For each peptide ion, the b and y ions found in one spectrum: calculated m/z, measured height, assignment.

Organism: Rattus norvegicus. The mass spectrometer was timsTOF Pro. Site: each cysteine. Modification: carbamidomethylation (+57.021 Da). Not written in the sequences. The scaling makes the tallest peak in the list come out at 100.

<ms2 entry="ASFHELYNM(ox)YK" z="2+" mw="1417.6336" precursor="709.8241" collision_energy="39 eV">
<peak_list>
<p MZ="310.176" height="77" assignment="y_2"/>
<p MZ="457.212" height="36" assignment="y_3"/>
<p MZ="571.254" height="58" assignment="y_4"/>
<p MZ="572.246" height="51" assignment="b_5"/>
<p MZ="685.330" height="11" assignment="b_6"/>
<p MZ="734.318" height="59" assignment="y_5"/>
<p MZ="847.402" height="100" assignment="y_6"/>
<p MZ="962.437" height="72" assignment="b_8"/>
<p MZ="976.444" height="42" assignment="y_7"/>
<p MZ="1109.472" height="28" assignment="b_9"/>
</peak_list>
</ms2>

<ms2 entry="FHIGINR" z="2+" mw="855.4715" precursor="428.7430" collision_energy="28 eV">
<peak_list>
<p MZ="285.135" height="64" assignment="b_2"/>
<p MZ="289.162" height="26" assignment="y_2"/>
<p MZ="402.246" height="73" assignment="y_3"/>
<p MZ="459.267" height="94" assignment="y_4"/>
<p MZ="572.352" height="100" assignment="y_5"/>
<p MZ="709.410" height="55" assignment="y_6"/>
</peak_list>
</ms2>

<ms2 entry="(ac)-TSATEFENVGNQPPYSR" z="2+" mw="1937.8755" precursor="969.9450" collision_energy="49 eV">
<peak_list>
<p MZ="231.098" height="36" assignment="b_2"/>
<p MZ="262.151" height="34" assignment="y_2"/>
<p MZ="302.135" height="34" assignment="b_3"/>
<p MZ="403.182" height="60" assignment="b_4"/>
<p MZ="522.267" height="39" assignment="y_4"/>
<p MZ="532.225" height="51" assignment="b_5"/>
<p MZ="619.320" height="100" assignment="y_5"/>
<p MZ="679.293" height="53" assignment="b_6"/>
<p MZ="747.378" height="22" assignment="y_6"/>
<p MZ="808.336" height="28" assignment="b_7"/>
<p MZ="861.421" height="29" assignment="y_7"/>
<p MZ="918.443" height="44" assignment="y_8"/>
<p MZ="922.379" height="35" assignment="b_8"/>
<p MZ="1017.511" height="28" assignment="y_9"/>
<p MZ="1021.447" height="12" assignment="b_9"/>
<p MZ="1078.469" height="40" assignment="b_10"/>
<p MZ="1131.554" height="26" assignment="y_10"/>
<p MZ="1260.597" height="11" assignment="y_11"/>
<p MZ="1320.570" height="18" assignment="b_12"/>
<p MZ="1407.665" height="5" assignment="y_12"/>
<p MZ="1536.708" height="31" assignment="y_13"/>
<p MZ="1637.755" height="30" assignment="y_14"/>
</peak_list>
</ms2>

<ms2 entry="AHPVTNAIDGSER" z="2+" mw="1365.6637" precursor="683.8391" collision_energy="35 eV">
<peak_list>
<p MZ="209.103" height="100" assignment="b_2"/>
<p MZ="405.224" height="27" assignment="b_4"/>
<p MZ="676.326" height="46" assignment="y_6"/>
<p MZ="691.352" height="37" assignment="b_7"/>
<p MZ="962.454" height="85" assignment="y_9"/>
<p MZ="1061.522" height="56" assignment="y_10"/>
<p MZ="1158.575" height="52" assignment="y_11"/>
</peak_list>
</ms2>

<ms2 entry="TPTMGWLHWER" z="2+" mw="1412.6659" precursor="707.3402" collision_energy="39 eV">
<peak_list>
<p MZ="199.108" height="18" assignment="b_2"/>
<p MZ="300.155" height="22" assignment="b_3"/>
<p MZ="304.162" height="20" assignment="y_2"/>
<p MZ="431.196" height="10" assignment="b_4"/>
<p MZ="488.217" height="21" assignment="b_5"/>
<p MZ="490.241" height="29" assignment="y_3"/>
<p MZ="627.300" height="75" assignment="y_4"/>
<p MZ="674.297" height="19" assignment="b_6"/>
<p MZ="740.384" height="25" assignment="y_5"/>
<p MZ="787.381" height="20" assignment="b_7"/>
<p MZ="924.440" height="21" assignment="b_8"/>
<p MZ="926.463" height="9" assignment="y_6"/>
<p MZ="983.485" height="100" assignment="y_7"/>
<p MZ="1110.519" height="7" assignment="b_9"/>
<p MZ="1114.525" height="13" assignment="y_8"/>
<p MZ="1215.573" height="21" assignment="y_9"/>
<p MZ="1312.625" height="19" assignment="y_10"/>
</peak_list>
</ms2>

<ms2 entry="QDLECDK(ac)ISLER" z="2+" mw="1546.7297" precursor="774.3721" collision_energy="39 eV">
<peak_list>
<p MZ="244.093" height="33" assignment="b_2"/>
<p MZ="304.162" height="20" assignment="y_2"/>
<p MZ="357.177" height="48" assignment="b_3"/>
<p MZ="417.246" height="24" assignment="y_3"/>
<p MZ="486.219" height="43" assignment="b_4"/>
<p MZ="504.278" height="56" assignment="y_4"/>
<p MZ="617.362" height="100" assignment="y_5"/>
<p MZ="646.250" height="28" assignment="b_5"/>
<p MZ="761.277" height="20" assignment="b_6"/>
<p MZ="787.467" height="66" assignment="y_6"/>
<p MZ="902.494" height="28" assignment="y_7"/>
<p MZ="931.383" height="4" assignment="b_7"/>
<p MZ="1044.467" height="13" assignment="b_8"/>
<p MZ="1062.525" height="30" assignment="y_8"/>
<p MZ="1191.567" height="43" assignment="y_9"/>
<p MZ="1304.651" height="42" assignment="y_10"/>
</peak_list>
</ms2>

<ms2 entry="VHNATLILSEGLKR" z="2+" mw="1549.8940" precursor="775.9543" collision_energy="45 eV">
<peak_list>
<p MZ="237.135" height="71" assignment="b_2"/>
<p MZ="351.178" height="15" assignment="b_3"/>
<p MZ="422.215" height="67" assignment="b_4"/>
<p MZ="473.319" height="60" assignment="y_4"/>
<p MZ="523.262" height="27" assignment="b_5"/>
<p MZ="602.362" height="68" assignment="y_5"/>
<p MZ="636.346" height="89" assignment="b_6"/>
<p MZ="689.394" height="56" assignment="y_6"/>
<p MZ="749.430" height="48" assignment="b_7"/>
<p MZ="802.478" height="38" assignment="y_7"/>
<p MZ="862.515" height="57" assignment="b_8"/>
<p MZ="915.562" height="100" assignment="y_8"/>
<p MZ="1028.646" height="35" assignment="y_9"/>
<p MZ="1129.694" height="53" assignment="y_10"/>
<p MZ="1200.731" height="36" assignment="y_11"/>
<p MZ="1248.695" height="15" assignment="b_12"/>
<p MZ="1314.774" height="9" assignment="y_12"/>
</peak_list>
</ms2>

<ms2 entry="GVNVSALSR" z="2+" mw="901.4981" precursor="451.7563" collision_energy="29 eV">
<peak_list>
<p MZ="262.151" height="17" assignment="y_2"/>
<p MZ="271.140" height="26" assignment="b_3"/>
<p MZ="370.208" height="10" assignment="b_4"/>
<p MZ="375.235" height="15" assignment="y_3"/>
<p MZ="446.272" height="24" assignment="y_4"/>
<p MZ="457.241" height="5" assignment="b_5"/>
<p MZ="533.304" height="100" assignment="y_5"/>
<p MZ="632.373" height="31" assignment="y_6"/>
<p MZ="641.362" height="7" assignment="b_7"/>
<p MZ="728.394" height="8" assignment="b_8"/>
<p MZ="746.416" height="48" assignment="y_7"/>
</peak_list>
</ms2>